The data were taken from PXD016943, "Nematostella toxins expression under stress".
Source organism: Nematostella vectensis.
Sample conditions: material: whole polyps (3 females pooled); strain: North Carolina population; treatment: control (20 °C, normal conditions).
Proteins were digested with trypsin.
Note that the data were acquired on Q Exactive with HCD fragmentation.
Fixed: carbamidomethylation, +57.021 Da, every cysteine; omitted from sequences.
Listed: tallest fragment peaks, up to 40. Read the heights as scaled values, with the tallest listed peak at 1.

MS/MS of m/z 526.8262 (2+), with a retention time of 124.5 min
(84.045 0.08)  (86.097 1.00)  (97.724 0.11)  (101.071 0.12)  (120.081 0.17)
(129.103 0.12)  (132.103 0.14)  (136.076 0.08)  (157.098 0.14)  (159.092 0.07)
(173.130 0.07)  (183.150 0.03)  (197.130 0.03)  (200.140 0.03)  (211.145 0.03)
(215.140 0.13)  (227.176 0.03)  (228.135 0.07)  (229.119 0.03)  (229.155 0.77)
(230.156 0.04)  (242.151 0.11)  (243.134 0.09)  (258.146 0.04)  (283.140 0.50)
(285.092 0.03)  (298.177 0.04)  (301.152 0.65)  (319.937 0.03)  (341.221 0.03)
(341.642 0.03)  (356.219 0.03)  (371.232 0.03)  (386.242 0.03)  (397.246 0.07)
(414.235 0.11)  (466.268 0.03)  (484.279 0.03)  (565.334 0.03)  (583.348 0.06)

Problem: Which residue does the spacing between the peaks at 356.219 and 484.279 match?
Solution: Observed difference: 128.060. Matching residue: glutamine (Q). Residue mass: 128.059.

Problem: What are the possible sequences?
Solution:
- ELIQVIQPL (99%)

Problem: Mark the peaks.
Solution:
86.097  immonium L/I
229.155  y2
132.103  y1
215.140  a2
101.071  immonium Q
242.151  internal IQ
243.134  b2
84.045  immonium E-H2O
228.135  internal QV
583.348  b5
565.334  b5-H2O
227.176  internal LI
466.268  b4-H2O
211.145  y2-H2O
341.221  internal IQV
356.219  b3
200.140  internal QV-CO
484.279  b4

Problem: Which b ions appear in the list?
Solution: b2, b3, b4 and b5.